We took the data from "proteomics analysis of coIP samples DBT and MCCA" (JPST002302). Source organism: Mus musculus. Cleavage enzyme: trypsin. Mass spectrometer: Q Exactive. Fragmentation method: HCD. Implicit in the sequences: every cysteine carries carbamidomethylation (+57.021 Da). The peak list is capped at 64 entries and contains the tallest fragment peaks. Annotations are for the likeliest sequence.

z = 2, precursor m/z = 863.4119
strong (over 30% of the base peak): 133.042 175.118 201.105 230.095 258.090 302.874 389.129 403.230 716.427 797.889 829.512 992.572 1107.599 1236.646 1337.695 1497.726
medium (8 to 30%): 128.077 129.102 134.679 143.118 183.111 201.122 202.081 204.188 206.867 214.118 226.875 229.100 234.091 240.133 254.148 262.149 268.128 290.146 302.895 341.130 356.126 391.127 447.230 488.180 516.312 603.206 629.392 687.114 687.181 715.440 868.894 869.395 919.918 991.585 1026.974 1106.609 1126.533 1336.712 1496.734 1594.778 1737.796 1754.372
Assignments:
175.118 → y1
290.146 → y2
403.230 → y3
516.312 → y4
629.392 → y5
716.427 → y6
829.512 → y7
992.572 → y8
1107.599 → y9
1236.646 → y10
1337.695 → y11
1497.726 → y12
1594.778 → y13
797.889 → y13++
229.100 → b2
389.129 → b3
201.105 → a2
183.111 → internal LS-H2O
201.122 → internal LS
230.095 → internal PC-CO
258.090 → internal PC
391.127 → internal CTE
488.180 → internal PCTE
603.206 → internal PCTED
133.042 → immonium C(cam)
Candidate: MPCTEDYLSLILN[+0.9840]R
Certainty: very strong, 99%
Modified residues: deamidation on N13; Chemical formula: C74H120N18O25S2; Theoretical neutral mass: 1724.8113 Da; Cleavages seen: 13 of 13; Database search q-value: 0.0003; Species: Bos taurus